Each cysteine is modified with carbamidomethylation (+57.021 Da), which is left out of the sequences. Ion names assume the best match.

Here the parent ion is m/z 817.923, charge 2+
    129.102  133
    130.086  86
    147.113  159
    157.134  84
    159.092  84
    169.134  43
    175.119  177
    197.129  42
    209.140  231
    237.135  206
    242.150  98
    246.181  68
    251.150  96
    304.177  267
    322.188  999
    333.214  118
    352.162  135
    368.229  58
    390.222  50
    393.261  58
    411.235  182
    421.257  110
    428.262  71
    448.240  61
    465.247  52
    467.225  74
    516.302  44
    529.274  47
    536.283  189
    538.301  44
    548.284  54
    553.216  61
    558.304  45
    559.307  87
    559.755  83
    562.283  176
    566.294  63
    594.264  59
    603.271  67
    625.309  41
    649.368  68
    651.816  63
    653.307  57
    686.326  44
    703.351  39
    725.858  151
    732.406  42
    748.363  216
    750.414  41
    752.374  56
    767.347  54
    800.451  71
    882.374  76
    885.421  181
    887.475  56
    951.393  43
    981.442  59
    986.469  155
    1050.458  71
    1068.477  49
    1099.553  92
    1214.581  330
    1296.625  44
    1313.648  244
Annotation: b3 at 322.188 | y10 at 1214.581 | b3-H2O at 304.177 | y11 at 1313.648 | int(HV-CO) at 209.140 | y6 at 748.363 | int(HV) at 237.135 | b5 at 536.283 | y7 at 885.421 | y5 at 562.283 | y1 at 147.113 | y8 at 986.469 | y12^2+ at 725.858 | int(HVD) at 352.162 | y1-H2O at 129.102 | y3 at 333.214 | b4 at 421.257 | int(LH) at 251.150 | y9 at 1099.553 | y1-NH3 at 130.086 | a2 at 157.134 | W immonium at 159.092 | int(DITH) at 467.225 | y2 at 246.181 | b6 at 649.368 | b11^2+ at 651.816 | int(HWND) at 553.216 | y4 at 448.240 | a4 at 393.261 | b8 at 887.475 | int(LHVD) at 465.247 | b12-H2O^2+ at 686.326 | y11-NH3 at 1296.625 | b7-H2O at 732.406 | b7 at 750.414
Peptide call: ALHVDITHWNDSVK
Certainty: confident
Modifications: none
Elemental formula: C73H111N21O22
Calculated mass: 1633.8213 Da
Backbone bonds with an ion: 12 of 13
From protein: Dihydropyrimidinase-related protein 3 (DPYSL3, Q14195)
Residues: 136-149
Taxon: Homo sapiens
Residues the ladder does not order: A1-L2

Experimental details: The sample under study is from Homo sapiens. Sample conditions: clinical group: histologically normal; time: fetal; material: brain; extract: basic reversed-phase peptide fractionation; method: basic reversed-phase fractionation, LTQ Orbitrap Elite; fraction: 20. These are HCD spectra.